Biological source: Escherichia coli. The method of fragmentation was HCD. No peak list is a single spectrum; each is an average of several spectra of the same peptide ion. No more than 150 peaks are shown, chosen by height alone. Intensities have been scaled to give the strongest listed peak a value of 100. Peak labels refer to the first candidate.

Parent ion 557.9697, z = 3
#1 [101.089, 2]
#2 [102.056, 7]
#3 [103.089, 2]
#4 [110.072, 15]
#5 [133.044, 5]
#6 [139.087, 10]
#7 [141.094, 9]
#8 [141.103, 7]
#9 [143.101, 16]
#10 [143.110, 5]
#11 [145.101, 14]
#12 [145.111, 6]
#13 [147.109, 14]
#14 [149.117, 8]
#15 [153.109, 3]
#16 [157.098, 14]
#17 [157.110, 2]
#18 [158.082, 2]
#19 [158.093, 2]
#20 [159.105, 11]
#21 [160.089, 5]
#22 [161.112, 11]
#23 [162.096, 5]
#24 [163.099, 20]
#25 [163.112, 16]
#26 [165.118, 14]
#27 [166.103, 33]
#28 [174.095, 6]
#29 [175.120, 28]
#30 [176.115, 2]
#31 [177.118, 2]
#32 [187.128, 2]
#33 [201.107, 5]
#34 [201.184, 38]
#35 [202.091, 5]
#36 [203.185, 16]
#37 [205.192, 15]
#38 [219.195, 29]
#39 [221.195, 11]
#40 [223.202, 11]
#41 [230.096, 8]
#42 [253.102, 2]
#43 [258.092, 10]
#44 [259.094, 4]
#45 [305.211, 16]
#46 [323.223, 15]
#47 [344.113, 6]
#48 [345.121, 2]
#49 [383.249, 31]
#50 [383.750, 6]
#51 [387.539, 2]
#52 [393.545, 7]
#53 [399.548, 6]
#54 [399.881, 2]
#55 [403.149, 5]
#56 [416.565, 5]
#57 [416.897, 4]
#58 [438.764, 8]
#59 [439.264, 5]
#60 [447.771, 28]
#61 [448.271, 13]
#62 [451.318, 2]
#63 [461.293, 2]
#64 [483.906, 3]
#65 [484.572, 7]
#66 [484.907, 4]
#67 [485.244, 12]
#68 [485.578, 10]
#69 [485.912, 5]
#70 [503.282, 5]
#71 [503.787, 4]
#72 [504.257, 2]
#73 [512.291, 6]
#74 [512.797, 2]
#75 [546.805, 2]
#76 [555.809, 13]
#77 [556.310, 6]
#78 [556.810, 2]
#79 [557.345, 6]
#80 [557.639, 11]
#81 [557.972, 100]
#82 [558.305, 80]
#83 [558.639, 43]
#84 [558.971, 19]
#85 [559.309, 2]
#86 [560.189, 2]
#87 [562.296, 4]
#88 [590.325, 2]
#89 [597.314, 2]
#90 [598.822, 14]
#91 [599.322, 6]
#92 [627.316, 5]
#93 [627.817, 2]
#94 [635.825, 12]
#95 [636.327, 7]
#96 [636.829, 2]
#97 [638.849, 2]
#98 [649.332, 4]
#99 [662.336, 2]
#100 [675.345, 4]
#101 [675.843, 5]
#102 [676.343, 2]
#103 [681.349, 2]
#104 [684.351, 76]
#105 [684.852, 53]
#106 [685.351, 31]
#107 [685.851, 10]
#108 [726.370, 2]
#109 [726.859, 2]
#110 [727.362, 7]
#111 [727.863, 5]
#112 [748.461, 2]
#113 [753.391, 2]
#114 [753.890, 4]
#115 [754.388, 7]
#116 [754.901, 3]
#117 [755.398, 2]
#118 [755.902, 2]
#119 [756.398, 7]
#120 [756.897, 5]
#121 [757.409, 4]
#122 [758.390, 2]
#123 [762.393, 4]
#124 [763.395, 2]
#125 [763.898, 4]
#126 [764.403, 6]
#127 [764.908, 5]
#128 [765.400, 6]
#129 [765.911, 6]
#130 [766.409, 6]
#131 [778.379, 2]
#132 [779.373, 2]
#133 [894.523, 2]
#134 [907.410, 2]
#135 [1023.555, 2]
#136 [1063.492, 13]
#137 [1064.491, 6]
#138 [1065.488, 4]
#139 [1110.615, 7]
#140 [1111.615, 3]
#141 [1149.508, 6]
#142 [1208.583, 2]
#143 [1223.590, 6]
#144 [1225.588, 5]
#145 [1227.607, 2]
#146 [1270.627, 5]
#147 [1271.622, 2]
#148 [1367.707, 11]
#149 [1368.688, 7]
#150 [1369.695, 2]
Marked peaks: immonium E at 102.056, immonium C(cam) at 133.044, y1-H2O at 157.110, y1-NH3 at 158.093, y1 at 175.120, intact tag at 305.211, y4++ at 383.249, y4++ isotope at 383.750, y5-H2O++ at 438.764, y5-H2O++ isotope at 439.264, y5++ at 447.771, y5++ isotope at 448.271, y6-H2O++ at 503.282, y6-H2O++ isotope at 503.787, y6++ at 512.291, y6++ isotope at 512.797, y7-H2O++ at 546.805, y7++ at 555.809, y7++ isotope at 556.310, y7++ 2nd isotope at 556.810, precursor+++ at 557.972, precursor+++ isotope at 558.305, precursor+++ 2nd isotope at 558.639, precursor+++ 3rd isotope at 558.971, b2 at 562.296, y8-NH3++ at 627.316, y8-NH3++ isotope at 627.817, y8++ at 635.825, y8++ isotope at 636.327, y8++ 2nd isotope at 636.829, b3 at 649.332, y4-NH3 at 748.461, b4 at 778.379, b4 isotope at 779.373, y5 at 894.523, b5 at 907.410, y7 at 1110.615, y7 isotope at 1111.615, y8 at 1270.627, y8 isotope at 1271.622
Suggested sequence: [+304.2054]-PC[+57.0215]SEEGTK[+304.2054]R
Probability: 0.99
Modified residues: an iTRAQ 8-plex tag on the N-terminus, carbamidomethylation on C2 and an iTRAQ 8-plex tag on K8; Molecular formula: C55[13C]14H118N20[15N]2O23S; Theoretical neutral mass: 1670.8871 Da; Share of listed intensity explained: 36%